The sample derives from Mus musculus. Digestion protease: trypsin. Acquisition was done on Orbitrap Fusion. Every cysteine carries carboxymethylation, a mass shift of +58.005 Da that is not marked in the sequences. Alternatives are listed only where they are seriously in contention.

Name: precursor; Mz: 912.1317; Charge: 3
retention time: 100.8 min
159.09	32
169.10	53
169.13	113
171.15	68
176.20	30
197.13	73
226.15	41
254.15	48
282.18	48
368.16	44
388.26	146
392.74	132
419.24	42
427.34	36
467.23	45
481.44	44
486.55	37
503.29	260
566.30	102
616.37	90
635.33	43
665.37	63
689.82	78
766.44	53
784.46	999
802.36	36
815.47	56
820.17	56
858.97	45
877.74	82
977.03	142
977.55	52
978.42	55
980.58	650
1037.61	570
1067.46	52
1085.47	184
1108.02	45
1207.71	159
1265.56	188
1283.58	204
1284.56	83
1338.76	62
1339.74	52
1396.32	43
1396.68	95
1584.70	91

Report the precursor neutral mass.
2733.373 Da, from (m/z − 1.00728) × 3.

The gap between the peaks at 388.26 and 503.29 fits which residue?
It works out to 115.03, which fits asparagine (N) with deamidation (residue mass 115.03).

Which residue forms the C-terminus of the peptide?
The residue is lysine (K).

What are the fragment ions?
- y_8, 784.46
- y_10, 980.58
- y_11, 1037.61
- y_5, 503.29
- b_12, 1283.58
- b_12-18, 1265.56
- b_10, 1085.47
- y_13, 1207.71
- y_4, 388.26
- y_8^2, 392.74
- int PV-28, 169.13
- b_5, 566.30
- y_6, 616.37
- int PV, 197.13
- a_2, 171.15
- b_6, 665.37
- y_14, 1338.76
- int PA, 169.10
- b_10-18, 1067.46
- int GPV, 254.15
- int PAI, 282.18
- int VGYF, 467.23
- int GYF, 368.16
- b_4, 419.24

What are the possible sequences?
VVGYFVSGCDPTIMGIGPVPAIN(deam)GALK
Chance of being right: 0.99

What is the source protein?
3-ketoacyl-CoA thiolase, mitochondrial (Acaa2, Q8BWT1), residues 279 to 305.

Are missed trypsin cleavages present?
Zero missed sites.